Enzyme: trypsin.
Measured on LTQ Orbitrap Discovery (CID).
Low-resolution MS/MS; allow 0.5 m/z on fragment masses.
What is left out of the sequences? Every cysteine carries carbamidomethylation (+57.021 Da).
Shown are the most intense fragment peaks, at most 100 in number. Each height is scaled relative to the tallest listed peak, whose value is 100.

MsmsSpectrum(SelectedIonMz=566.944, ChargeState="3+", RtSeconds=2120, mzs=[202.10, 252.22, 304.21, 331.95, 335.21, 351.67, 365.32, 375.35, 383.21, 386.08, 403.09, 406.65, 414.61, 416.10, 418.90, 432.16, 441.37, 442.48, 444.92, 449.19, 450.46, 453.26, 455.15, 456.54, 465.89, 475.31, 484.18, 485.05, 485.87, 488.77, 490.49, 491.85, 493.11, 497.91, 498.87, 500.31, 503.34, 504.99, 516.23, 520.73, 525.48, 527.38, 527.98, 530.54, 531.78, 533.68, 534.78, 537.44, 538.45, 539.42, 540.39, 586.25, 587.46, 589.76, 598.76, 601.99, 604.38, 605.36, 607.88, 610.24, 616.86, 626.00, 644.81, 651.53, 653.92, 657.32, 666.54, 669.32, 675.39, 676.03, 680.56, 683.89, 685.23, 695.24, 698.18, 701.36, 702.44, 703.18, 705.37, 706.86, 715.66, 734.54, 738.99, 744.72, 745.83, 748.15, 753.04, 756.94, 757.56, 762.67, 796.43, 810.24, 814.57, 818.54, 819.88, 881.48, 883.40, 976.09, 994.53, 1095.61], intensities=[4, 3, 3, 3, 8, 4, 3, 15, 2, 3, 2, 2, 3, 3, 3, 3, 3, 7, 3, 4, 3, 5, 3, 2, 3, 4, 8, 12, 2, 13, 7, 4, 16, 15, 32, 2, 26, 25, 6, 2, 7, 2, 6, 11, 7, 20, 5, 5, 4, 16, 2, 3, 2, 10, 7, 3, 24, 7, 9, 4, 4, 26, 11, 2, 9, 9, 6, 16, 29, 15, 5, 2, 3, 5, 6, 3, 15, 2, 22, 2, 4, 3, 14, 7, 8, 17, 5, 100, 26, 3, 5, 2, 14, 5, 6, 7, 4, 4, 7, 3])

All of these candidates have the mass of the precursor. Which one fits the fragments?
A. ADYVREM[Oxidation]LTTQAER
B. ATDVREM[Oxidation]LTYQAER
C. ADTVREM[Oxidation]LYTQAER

Candidate A: ADYVREM[Oxidation]LTTQAER. Compare the matched b and y ions: 21 for A, 9 for B and 11 for C.

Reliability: 99%
Fragment annotation:
304.21,y2
375.35,y3
503.34,y4
604.38,y5
705.37,y6
818.54,y7
626.00,y10^2
675.39,y11^2
756.94,y12^2
504.99,y12^3
814.57,y13^2
449.19,b4
734.54,b6
881.48,b7
994.53,b8
497.91,b8^2
1095.61,b9
748.15,y12-H2O^2
488.77,b8-H2O^2
589.76,b10-H2O^2
653.92,b11-H2O^2